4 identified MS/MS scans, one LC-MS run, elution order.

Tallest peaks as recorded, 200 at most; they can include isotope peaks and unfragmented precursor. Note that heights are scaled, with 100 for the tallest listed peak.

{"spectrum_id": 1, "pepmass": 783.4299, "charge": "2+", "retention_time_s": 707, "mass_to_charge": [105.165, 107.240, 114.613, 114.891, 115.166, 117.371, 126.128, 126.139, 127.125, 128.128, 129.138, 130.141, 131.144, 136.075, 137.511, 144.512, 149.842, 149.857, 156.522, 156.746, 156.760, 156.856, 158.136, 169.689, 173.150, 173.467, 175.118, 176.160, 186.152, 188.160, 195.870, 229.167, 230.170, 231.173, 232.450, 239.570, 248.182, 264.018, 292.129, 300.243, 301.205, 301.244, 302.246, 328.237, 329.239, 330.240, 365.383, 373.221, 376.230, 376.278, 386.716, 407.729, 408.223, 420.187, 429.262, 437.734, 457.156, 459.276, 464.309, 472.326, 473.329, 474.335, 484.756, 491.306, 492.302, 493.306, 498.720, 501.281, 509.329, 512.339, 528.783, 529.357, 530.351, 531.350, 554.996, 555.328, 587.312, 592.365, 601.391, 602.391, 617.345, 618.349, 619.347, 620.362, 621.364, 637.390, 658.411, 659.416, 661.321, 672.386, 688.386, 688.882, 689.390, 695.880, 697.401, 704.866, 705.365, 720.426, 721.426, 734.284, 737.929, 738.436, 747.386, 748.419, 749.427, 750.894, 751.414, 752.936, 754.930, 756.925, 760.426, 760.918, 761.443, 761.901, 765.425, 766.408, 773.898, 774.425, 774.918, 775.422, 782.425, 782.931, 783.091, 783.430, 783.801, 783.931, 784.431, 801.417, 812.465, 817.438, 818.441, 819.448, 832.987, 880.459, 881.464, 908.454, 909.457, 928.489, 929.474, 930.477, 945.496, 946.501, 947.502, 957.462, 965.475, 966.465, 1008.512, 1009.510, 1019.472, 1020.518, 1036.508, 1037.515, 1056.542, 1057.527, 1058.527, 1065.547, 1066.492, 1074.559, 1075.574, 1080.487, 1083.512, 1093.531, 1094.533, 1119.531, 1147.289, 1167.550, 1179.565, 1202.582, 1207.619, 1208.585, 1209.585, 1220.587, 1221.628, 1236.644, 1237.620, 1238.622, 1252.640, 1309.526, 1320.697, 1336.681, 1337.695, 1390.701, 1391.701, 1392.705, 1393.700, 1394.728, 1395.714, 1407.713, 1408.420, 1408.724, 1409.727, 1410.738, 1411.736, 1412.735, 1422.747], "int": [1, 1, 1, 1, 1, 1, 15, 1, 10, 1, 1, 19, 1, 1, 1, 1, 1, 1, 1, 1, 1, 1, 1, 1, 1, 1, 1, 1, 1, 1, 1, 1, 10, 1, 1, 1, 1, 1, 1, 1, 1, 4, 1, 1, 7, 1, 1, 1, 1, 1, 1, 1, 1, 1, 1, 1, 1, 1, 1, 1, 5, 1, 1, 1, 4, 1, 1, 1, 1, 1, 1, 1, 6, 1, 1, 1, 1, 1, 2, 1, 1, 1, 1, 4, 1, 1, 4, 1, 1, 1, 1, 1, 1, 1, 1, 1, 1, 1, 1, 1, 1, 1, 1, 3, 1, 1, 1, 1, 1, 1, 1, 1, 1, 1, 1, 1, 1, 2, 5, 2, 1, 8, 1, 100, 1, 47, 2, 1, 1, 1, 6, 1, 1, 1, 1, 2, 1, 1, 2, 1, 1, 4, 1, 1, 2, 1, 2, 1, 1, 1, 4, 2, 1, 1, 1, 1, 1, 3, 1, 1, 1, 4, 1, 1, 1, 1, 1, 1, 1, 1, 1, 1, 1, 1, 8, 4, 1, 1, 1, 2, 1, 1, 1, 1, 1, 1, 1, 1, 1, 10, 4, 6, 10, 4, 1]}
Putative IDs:
1) [TMT6plex]-VYQQC[Carbamidomethyl]GAGPK[TMT6plex]	confident, 99%
Matched intensity: 78%
Assignments: {"126.128": "reporter ion", "127.125": "reporter ion", "128.128": "reporter ion", "129.138": "reporter ion", "130.141": "reporter ion", "131.144": "reporter ion", "136.075": "imm. Y", "230.170": "whole tag", "231.173": "whole tag isotope", "292.129": "int(YQ)", "301.244": "a1", "302.246": "a1 isotope", "329.239": "b1", "330.240": "b1 isotope", "376.278": "y1", "420.187": "int(YQQ)", "464.309": "a2", "473.329": "y2", "474.335": "y2 isotope", "492.302": "b2", "493.306": "b2 isotope", "512.339": "y3-H2O", "530.351": "y3", "531.350": "y3 isotope", "592.365": "a3", "601.391": "y4", "602.391": "y4 isotope", "620.362": "b3", "621.364": "b3 isotope", "658.411": "y5", "659.416": "y5 isotope", "720.426": "a4", "721.426": "a4 isotope", "748.419": "b4", "749.427": "b4 isotope", "774.425": "precursor-H2O++", "774.918": "precursor-NH3++", "775.422": "precursor-NH3++ isotope", "783.430": "precursor++", "783.931": "precursor++ isotope", "784.431": "precursor++ 2nd isotope", "801.417": "y6-NH3", "818.441": "y6", "819.448": "y6 isotope", "880.459": "a5", "881.464": "a5 isotope", "908.454": "b5", "909.457": "b5 isotope", "929.474": "y7-NH3", "930.477": "y7-NH3 isotope", "946.501": "y7", "947.502": "y7 isotope", "965.475": "b6", "1008.512": "a7", "1009.510": "a7 isotope", "1036.508": "b7", "1037.515": "b7 isotope", "1057.527": "y8-NH3", "1058.527": "y8-NH3 isotope", "1074.559": "y8", "1093.531": "b8", "1094.533": "b8 isotope", "1220.587": "y9-NH3", "1237.620": "y9", "1238.622": "y9 isotope"}

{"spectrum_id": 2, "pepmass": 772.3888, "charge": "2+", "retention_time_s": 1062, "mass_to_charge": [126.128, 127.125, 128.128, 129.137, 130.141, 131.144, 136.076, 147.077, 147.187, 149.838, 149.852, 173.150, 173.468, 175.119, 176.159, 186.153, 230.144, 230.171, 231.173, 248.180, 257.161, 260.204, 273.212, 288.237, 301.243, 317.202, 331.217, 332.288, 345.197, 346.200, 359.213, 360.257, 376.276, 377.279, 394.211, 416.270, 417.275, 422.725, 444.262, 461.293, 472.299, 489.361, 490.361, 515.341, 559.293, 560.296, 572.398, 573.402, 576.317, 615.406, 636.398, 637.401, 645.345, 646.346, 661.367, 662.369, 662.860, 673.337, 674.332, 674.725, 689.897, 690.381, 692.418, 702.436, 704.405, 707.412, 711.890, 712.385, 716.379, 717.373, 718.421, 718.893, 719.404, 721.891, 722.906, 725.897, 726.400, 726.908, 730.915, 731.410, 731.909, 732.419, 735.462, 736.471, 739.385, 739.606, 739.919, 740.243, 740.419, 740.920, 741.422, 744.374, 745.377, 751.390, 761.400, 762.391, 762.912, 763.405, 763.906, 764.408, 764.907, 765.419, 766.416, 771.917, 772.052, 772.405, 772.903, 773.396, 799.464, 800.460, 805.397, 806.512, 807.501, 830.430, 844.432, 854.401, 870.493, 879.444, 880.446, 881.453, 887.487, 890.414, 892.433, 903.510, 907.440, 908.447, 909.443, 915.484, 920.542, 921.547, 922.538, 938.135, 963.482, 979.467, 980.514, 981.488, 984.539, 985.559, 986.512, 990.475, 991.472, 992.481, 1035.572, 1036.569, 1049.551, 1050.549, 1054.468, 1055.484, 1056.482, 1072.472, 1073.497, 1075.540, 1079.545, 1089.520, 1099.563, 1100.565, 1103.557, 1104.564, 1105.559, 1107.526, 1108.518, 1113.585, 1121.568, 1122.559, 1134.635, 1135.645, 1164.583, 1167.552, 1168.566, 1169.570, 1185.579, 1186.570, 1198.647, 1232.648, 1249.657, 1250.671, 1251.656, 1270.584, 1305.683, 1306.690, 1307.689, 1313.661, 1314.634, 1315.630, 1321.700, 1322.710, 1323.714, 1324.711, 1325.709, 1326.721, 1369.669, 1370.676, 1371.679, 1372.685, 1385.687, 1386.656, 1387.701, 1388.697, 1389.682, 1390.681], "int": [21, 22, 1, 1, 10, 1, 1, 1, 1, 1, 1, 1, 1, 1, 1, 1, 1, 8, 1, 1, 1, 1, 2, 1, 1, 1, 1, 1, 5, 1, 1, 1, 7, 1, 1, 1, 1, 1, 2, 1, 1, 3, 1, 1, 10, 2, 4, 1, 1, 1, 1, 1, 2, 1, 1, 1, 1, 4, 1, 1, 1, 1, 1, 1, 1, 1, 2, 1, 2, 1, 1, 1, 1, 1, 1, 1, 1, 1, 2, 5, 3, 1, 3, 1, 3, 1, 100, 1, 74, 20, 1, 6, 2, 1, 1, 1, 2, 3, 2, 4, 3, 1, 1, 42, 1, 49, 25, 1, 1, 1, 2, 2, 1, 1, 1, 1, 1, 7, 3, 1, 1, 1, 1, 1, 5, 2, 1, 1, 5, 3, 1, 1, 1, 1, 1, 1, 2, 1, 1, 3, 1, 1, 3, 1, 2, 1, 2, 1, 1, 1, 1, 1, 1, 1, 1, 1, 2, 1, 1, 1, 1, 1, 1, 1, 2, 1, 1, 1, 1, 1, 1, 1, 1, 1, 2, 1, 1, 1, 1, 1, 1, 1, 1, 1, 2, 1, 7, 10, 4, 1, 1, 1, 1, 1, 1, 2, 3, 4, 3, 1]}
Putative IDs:
1) [TMT6plex]-ELSMDSSQYVR	probable, 90%
Matched intensity: 14%
Assignments: {"126.128": "reporter ion", "127.125": "reporter ion", "128.128": "reporter ion", "129.137": "reporter ion", "130.141": "reporter ion", "131.144": "reporter ion", "136.076": "imm. Y", "175.119": "y1", "230.171": "whole tag", "231.173": "whole tag isotope", "257.161": "y2-NH3", "331.217": "a1", "359.213": "b1", "472.299": "b2", "690.381": "b4", "739.385": "y6", "805.397": "b5", "854.401": "y7", "892.433": "b6", "979.467": "b7", "1054.468": "y9-H2O", "1072.472": "y9", "1089.520": "b8-H2O", "1107.526": "b8", "1167.552": "y10-H2O", "1185.579": "y10", "1270.584": "b9", "1369.669": "b10", "1370.676": "b10 isotope", "1371.679": "b10 2nd isotope", "1372.685": "b10 3rd isotope"}
Looks chimeric with: [TMT6plex]-DVDNAYM[Oxidation]IK[TMT6plex] [z=2] - y1 376.276, y2 489.361, b3 559.293, y3 636.398, b4 673.337, b5 744.374, y4 799.464, b6 907.440, y6 984.539, y7 1099.563, y8 1198.647

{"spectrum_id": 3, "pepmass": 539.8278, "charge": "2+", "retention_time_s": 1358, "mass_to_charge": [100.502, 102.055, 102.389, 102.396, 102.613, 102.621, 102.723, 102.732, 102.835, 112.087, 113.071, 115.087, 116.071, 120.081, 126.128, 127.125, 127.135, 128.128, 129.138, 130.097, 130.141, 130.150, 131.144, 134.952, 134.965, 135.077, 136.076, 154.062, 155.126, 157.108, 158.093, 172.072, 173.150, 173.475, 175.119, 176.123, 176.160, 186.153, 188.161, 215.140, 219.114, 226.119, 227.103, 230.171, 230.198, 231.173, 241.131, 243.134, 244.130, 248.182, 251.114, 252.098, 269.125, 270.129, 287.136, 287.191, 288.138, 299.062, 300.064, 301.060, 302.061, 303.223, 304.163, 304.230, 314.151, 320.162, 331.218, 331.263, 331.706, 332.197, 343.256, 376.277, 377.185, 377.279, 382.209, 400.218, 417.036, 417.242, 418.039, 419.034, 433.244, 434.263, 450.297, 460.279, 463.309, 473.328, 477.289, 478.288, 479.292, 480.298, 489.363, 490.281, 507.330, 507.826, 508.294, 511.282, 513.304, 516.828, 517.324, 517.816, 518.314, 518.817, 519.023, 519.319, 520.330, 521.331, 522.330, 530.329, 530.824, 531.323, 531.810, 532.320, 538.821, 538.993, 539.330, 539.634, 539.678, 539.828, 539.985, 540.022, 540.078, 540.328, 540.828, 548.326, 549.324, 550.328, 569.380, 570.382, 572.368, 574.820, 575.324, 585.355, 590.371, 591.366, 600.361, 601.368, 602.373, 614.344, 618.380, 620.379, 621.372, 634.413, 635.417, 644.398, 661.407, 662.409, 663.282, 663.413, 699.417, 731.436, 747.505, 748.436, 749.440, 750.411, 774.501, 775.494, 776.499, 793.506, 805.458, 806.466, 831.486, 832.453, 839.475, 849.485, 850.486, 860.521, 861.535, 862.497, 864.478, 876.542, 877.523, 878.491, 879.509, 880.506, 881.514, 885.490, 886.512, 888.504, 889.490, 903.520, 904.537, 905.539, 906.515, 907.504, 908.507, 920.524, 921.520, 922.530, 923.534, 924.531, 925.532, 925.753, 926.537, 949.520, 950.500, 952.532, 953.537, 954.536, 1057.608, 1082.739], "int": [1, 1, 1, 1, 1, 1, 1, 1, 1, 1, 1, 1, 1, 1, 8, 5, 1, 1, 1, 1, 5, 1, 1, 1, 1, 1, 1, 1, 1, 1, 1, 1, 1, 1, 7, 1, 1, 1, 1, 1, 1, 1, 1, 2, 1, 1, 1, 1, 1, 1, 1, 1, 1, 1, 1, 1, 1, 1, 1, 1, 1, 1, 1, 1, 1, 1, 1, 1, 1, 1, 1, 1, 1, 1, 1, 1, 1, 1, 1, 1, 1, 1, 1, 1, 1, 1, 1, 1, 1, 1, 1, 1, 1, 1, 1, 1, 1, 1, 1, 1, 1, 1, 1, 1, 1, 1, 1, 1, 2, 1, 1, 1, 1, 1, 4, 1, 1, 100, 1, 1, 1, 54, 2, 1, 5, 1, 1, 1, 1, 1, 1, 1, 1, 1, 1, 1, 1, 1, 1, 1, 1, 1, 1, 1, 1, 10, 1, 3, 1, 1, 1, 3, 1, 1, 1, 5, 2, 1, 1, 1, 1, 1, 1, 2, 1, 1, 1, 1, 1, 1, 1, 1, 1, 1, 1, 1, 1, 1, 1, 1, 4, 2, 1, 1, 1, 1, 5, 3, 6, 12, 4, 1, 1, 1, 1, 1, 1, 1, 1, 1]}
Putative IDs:
1) [TMT6plex]-TFALIER	confident, 99%
Matched intensity: 61%
Assignments: {"102.055": "imm. E", "112.087": "imm. R-NH3", "120.081": "imm. F", "126.128": "reporter ion", "127.125": "reporter ion", "127.135": "reporter ion", "128.128": "reporter ion", "129.138": "reporter ion", "130.141": "reporter ion", "131.144": "reporter ion", "157.108": "y1-H2O", "158.093": "y1-NH3", "175.119": "y1", "176.123": "y1 isotope", "215.140": "int(IE-CO)", "219.114": "int(FA)", "230.171": "whole tag", "231.173": "whole tag isotope", "243.134": "int(IE)", "287.136": "y2-NH3", "288.138": "y2-NH3 isotope", "303.223": "a1", "304.163": "y2", "304.230": "a1 isotope", "331.218": "b1", "332.197": "int(FAL)", "400.218": "y3-NH3", "417.242": "y3", "450.297": "a2", "460.279": "b2-H2O", "478.288": "b2", "479.292": "b2 isotope", "480.298": "b2 2nd isotope", "513.304": "y4-NH3", "521.331": "a3", "522.330": "a3 isotope", "530.329": "y4", "530.824": "precursor-H2O++", "531.323": "precursor-H2O++ isotope", "539.828": "precursor++", "549.324": "b3", "550.328": "b3 isotope", "601.368": "y5", "602.373": "y5 isotope", "634.413": "a4", "635.417": "a4 isotope", "644.398": "b4-H2O", "662.409": "b4", "663.413": "b4 isotope", "748.436": "y6", "749.440": "y6 isotope", "775.494": "b5", "776.499": "b5 isotope", "876.542": "a6", "904.537": "b6", "905.539": "b6 isotope"}

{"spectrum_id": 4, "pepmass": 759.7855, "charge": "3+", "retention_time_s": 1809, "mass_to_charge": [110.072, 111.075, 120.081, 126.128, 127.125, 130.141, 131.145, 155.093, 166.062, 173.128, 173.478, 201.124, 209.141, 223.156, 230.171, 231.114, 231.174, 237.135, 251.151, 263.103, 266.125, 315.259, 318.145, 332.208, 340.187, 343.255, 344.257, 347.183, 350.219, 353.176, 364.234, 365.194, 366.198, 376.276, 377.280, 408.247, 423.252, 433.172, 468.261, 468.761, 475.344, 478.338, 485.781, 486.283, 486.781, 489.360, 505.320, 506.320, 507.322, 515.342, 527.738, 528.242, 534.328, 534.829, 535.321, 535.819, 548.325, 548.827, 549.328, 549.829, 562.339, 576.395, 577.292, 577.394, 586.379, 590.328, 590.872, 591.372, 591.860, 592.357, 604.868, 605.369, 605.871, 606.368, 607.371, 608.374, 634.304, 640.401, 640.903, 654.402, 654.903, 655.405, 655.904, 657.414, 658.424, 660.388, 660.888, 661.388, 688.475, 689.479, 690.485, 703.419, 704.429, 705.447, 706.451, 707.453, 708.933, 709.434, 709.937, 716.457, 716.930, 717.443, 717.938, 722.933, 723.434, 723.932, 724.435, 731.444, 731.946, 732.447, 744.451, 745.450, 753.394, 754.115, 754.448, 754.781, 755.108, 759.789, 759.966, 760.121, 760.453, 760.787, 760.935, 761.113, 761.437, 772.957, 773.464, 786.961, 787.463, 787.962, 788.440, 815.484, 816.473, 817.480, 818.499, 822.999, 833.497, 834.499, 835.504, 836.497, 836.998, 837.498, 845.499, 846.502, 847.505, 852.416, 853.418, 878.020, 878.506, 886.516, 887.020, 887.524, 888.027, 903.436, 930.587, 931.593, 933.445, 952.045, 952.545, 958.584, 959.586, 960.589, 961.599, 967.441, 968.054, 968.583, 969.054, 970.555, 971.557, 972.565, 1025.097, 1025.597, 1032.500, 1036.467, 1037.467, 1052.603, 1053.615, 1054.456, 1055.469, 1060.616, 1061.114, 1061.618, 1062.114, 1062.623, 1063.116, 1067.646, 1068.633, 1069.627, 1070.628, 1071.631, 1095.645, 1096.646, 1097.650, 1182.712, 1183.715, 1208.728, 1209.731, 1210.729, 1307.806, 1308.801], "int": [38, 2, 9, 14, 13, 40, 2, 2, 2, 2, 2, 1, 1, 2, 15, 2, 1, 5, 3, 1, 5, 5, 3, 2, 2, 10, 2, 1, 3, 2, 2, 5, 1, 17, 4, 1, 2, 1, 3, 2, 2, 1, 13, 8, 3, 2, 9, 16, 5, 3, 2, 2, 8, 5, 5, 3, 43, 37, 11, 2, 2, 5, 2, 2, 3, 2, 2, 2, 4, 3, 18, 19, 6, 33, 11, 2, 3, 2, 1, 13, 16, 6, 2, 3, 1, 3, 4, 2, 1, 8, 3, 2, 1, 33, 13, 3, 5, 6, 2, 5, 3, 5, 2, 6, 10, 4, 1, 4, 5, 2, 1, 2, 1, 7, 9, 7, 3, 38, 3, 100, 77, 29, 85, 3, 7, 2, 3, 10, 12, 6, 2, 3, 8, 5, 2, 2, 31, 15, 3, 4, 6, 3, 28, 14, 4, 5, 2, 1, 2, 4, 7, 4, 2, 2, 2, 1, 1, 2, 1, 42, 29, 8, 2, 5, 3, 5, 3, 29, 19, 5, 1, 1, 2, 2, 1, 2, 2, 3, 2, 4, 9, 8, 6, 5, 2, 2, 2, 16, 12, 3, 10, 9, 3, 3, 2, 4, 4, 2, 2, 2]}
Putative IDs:
1) [TMT6plex]-IYPLELHIVHQVTEK[TMT6plex]	confident, 99%
Matched intensity: 76%
Assignments: {"110.072": "imm. H", "111.075": "imm. H isotope", "126.128": "reporter ion", "127.125": "reporter ion", "130.141": "reporter ion", "131.145": "reporter ion", "173.128": "int(VT-CO)", "201.124": "int(VT)", "209.141": "int(VH-CO)", "223.156": "int(LH-CO)", "230.171": "whole tag", "231.174": "whole tag isotope", "237.135": "int(VH)", "251.151": "int(LH)", "266.125": "int(HQ)", "315.259": "a1", "340.187": "int(PLE)", "343.255": "b1", "344.257": "b1 isotope", "350.219": "int(HIV)", "364.234": "int(LHI)", "365.194": "int(VHQ)", "366.198": "int(VHQ) isotope", "376.276": "y1", "377.280": "y1 isotope", "408.247": "y5-H2O++", "485.781": "y6++", "486.283": "y6++ isotope", "486.781": "y6++ 2nd isotope", "505.320": "y2", "506.320": "b2", "507.322": "b2 isotope", "535.321": "y7++", "535.819": "y7++ isotope", "548.325": "b7++", "548.827": "b7++ isotope", "549.328": "b7++ 2nd isotope", "549.829": "b7++ 3rd isotope", "590.328": "int(PLELH)", "591.860": "y8++", "592.357": "y8++ isotope", "604.868": "b8++", "605.369": "b8++ isotope", "605.871": "b8++ 2nd isotope", "606.368": "y3", "607.371": "y3 isotope", "608.374": "y3 2nd isotope", "654.402": "b9++", "654.903": "b9++ isotope", "655.405": "b9++ 2nd isotope", "655.904": "b9++ 3rd isotope", "660.388": "y9++", "660.888": "y9++ isotope", "661.388": "y9++ 2nd isotope", "703.419": "int(PLELHI)", "716.457": "b4", "716.930": "y10++", "722.933": "b10++", "723.434": "b10++ isotope", "723.932": "b10++ 2nd isotope", "724.435": "b10++ 3rd isotope", "754.115": "precursor-NH3+++", "754.448": "precursor-NH3+++ isotope", "754.781": "precursor-NH3+++ 2nd isotope", "755.108": "precursor-NH3+++ 3rd isotope", "759.789": "precursor+++", "760.121": "precursor+++ isotope", "760.453": "precursor+++ 2nd isotope", "760.787": "precursor+++ 3rd isotope", "786.961": "b11++", "787.463": "b11++ isotope", "787.962": "b11++ 2nd isotope", "815.484": "y5-H2O", "816.473": "y5-NH3", "817.480": "y5-NH3 isotope", "833.497": "y5", "834.499": "y5 isotope", "835.504": "y5 2nd isotope", "836.497": "b12++", "836.998": "b12++ isotope", "837.498": "b12++ 2nd isotope", "845.499": "b5", "846.502": "b5 isotope", "847.505": "b5 2nd isotope", "878.020": "b13-H2O++", "878.506": "b13-NH3++", "886.516": "y13++", "887.020": "b13++", "887.524": "b13++ isotope", "888.027": "b13++ 2nd isotope", "930.587": "a6", "931.593": "a6 isotope", "958.584": "b6", "959.586": "b6 isotope", "960.589": "b6 2nd isotope", "961.599": "b6 3rd isotope", "968.054": "y14++", "970.555": "y6", "971.557": "y6 isotope", "972.565": "y6 2nd isotope", "1052.603": "y7-NH3", "1053.615": "y7-NH3 isotope", "1067.646": "a7", "1069.627": "y7", "1070.628": "y7 isotope", "1071.631": "y7 2nd isotope", "1095.645": "b7", "1096.646": "b7 isotope", "1097.650": "b7 2nd isotope", "1182.712": "y8", "1183.715": "y8 isotope", "1208.728": "b8", "1209.731": "b8 isotope", "1210.729": "b8 2nd isotope", "1307.806": "b9", "1308.801": "b9 isotope"}

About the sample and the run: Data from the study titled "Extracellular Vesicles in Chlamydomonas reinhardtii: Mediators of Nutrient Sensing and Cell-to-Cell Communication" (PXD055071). Sample source (organism): Chlamydomonas reinhardtii. Sample details: material: extracellular vesicles from culture medium. The sample was digested using trypsin. For these measurements the instrument was Orbitrap Fusion and fragmentation was done by HCD.